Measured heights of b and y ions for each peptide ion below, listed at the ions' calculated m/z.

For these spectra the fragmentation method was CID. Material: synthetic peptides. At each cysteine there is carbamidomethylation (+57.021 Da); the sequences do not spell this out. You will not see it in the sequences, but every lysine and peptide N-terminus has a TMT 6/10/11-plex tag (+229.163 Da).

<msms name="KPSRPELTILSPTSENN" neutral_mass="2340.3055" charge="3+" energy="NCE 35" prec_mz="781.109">
<mz_array>841.024 1048.112 797.508 940.074 740.966 748.311 661.279 983.591 1105.133 974.479 684.481 587.428 577.358 771.513 247.104 463.178 464.311 633.900 861.395 889.551</mz_array>
<intensity_array>100 46 33 33 17 17 15 14 13 10 9 5 4 3 2 2 2 2 2 1</intensity_array>
<annotation>"b11(2+)" "b15(2+)" "b10(2+)" "b13(2+)" "b9(2+)" "y7" "y6" "b14(2+)" "b16(2+)" "y9" "b2" "b1" "b6(2+)" "b3" "y2" "y4" "b4(2+)" "b7(2+)" "y8" "b12(2+)"</annotation>
</msms>

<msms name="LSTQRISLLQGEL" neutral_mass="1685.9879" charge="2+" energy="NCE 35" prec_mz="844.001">
<mz_array>778.454 815.494 685.422 621.393 713.933 1344.748 343.254 672.393 659.393 672.878 759.425 1257.716 564.851 1028.610 1241.778 430.286 446.225 531.334 629.362 872.509 928.578 1015.610 1128.694 464.793 578.838 1156.668</mz_array>
<intensity_array>100 72 45 41 31 31 17 17 14 14 14 14 10 10 10 7 7 7 7 7 7 7 7 3 3 3</intensity_array>
<annotation>"b12(2+)" "b5" "b10(2+)" "b9(2+)" "b11(2+)" "y12" "b1" "y6" "b4" "y12(2+)" "y7" "y11" "b8(2+)" "y9" "b9" "b2" "y4" "b3" "y11(2+)" "y8" "b6" "b7" "b8" "b6(2+)" "y10(2+)" "y10"</annotation>
</msms>

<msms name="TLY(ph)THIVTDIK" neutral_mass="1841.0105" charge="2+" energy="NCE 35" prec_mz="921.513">
<mz_array>489.360 376.276 804.503 1353.665 1466.749 705.434 1038.522 1137.591 687.332 569.299 756.407 1054.646 1155.693 1511.807 604.387 733.878 1398.723 619.823 444.302 788.379 331.218 677.336 402.755 578.350 1238.638 459.297 463.223 917.587 925.438</mz_array>
<intensity_array>100 71 39 38 31 26 24 21 14 13 13 13 11 11 8 8 8 6 5 5 4 4 3 3 3 2 2 2 2</intensity_array>
<annotation>"y2" "y1" "y5" "b9" "b10" "y4" "b6" "b7" "b3" "b7(2+)" "y10(2+)" "y7" "y8" "y10" "y3" "b10(2+)" "y9" "b8(2+)" "b2" "b4" "b1" "b9(2+)" "y5(2+)" "y8(2+)" "b8" "y6(2+)" "b5(2+)" "y6" "b5"</annotation>
</msms>